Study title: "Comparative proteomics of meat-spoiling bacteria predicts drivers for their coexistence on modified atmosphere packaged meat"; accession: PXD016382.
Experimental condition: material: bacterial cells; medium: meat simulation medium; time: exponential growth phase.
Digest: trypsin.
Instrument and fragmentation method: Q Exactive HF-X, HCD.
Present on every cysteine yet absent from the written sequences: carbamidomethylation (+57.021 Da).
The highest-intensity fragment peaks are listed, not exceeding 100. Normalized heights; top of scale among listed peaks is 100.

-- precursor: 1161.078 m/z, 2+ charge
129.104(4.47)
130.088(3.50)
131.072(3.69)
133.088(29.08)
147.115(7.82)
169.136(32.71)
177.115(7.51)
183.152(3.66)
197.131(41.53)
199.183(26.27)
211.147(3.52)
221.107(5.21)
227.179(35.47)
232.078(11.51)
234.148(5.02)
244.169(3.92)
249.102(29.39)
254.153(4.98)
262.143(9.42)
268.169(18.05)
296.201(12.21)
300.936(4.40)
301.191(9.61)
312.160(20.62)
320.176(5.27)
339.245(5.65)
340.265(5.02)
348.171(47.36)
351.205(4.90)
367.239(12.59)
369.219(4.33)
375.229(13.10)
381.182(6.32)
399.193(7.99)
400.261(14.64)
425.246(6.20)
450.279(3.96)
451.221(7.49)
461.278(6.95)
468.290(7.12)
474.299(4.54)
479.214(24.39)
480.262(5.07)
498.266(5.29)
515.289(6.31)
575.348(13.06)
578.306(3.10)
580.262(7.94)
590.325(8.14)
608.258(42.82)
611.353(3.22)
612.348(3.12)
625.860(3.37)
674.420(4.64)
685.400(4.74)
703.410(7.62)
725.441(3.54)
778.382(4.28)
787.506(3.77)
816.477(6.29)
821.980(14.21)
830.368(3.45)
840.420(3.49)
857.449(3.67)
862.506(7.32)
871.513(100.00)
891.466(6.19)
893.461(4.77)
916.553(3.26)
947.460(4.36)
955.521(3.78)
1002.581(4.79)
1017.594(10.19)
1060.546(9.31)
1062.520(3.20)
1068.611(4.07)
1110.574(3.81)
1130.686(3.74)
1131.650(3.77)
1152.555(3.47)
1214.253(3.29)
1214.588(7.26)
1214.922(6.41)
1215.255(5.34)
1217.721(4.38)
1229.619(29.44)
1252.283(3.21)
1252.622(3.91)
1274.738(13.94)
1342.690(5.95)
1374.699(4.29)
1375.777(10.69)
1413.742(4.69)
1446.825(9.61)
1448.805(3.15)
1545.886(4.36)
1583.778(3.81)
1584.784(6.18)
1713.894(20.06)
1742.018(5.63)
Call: [-17.0265]-QHVMEPLENEEWLLENLSK
Posterior probability: 99%
Alternative assignments: none
Modifications: cyclisation to pyroglutamate on the N-terminus
Molecular formula: C103H157N25O34S
Intensity explained: 25%
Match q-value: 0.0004
Source protein: Acetylxylan esterase (CKN69_11020, A0A7Z8CXT3)
Position in protein: 228-246
Observed mass: 2320.141 Da
Residues the ladder does not order: Q1-H2, P6-E8, N9-E11, W12-L13, N16-L17
Marked peaks: y1+ = 147.115, y2+ = 234.148, y4+ = 461.278, y5+ = 590.325, y6+ = 703.410, y8+ = 1002.581, y11+ = 1374.699, y14+ = 1713.894, y14++ = 857.449, b2+ = 249.102, b3+ = 348.171, b4+ = 479.214, b5+ = 608.258, y1-H2O+ = 129.104, y1-NH3+ = 130.088, y6-H2O+ = 685.400, a2+ = 221.107, a3+ = 320.176, a4+ = 451.221, a5+ = 580.262, precursor-NH3++ = 1152.555